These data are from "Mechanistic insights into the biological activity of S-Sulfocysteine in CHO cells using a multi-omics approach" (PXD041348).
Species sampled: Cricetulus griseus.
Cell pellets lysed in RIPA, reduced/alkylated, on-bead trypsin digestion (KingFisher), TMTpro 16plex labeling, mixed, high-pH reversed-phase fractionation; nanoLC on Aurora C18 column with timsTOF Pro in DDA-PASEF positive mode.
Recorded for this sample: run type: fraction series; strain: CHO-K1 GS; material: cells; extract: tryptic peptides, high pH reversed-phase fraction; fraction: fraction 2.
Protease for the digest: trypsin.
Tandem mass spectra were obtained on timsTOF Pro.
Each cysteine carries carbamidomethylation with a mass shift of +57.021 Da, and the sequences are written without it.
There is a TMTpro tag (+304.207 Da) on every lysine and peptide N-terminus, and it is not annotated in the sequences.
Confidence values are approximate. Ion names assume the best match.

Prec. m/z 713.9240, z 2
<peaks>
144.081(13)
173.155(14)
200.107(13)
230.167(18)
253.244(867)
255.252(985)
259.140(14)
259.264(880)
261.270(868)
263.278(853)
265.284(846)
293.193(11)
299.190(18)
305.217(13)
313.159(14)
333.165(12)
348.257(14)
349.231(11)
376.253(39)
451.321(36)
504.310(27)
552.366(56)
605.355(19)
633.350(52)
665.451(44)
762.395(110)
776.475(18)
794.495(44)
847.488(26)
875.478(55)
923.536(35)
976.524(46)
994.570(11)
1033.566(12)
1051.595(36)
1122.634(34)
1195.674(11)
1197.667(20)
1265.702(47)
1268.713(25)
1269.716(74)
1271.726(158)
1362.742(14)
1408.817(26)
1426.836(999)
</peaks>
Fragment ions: 1426.836: prec; 762.395: b(4); 552.366: y(2); 875.478: b(5); 633.350: b(3); 976.524: b(6); 794.495: y(4); 665.451: y(3); 376.253: b(1); 1051.595: y(6); 451.321: y(1); 923.536: y(5); 504.310: b(2); 847.488: a(5); 605.355: a(3); 348.257: a(1); 305.217: whole tag
Best match: AQEELTK (good)
Chemical formula: C50[13C]14H109N11[15N]4O20; Mass error: +0.7 ppm; Share of listed intensity explained: 22%; Cleavages seen: 6 of 6; Measured neutral mass: 1425.833 Da